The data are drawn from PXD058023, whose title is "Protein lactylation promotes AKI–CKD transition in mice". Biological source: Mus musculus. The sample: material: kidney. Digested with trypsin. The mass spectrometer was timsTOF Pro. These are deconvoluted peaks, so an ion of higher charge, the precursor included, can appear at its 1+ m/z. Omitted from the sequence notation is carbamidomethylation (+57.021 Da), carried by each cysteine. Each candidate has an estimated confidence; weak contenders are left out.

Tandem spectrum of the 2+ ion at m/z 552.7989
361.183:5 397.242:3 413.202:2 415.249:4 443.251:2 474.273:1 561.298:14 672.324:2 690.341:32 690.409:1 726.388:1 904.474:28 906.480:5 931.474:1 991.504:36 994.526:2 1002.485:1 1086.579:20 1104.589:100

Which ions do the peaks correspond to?
m/z 361.183: y3
m/z 561.298: y5
m/z 690.341: y6
m/z 904.474: y7
m/z 991.504: y8
m/z 672.324: y6-H2O
m/z 397.242: b3-H2O
m/z 1104.589: precursor

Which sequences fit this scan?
{"ISK(hib)ESLADR": "90%"}

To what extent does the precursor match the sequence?
Against the calculated m/z of 552.7984, the error is +0.9 ppm.

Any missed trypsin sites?
None were missed.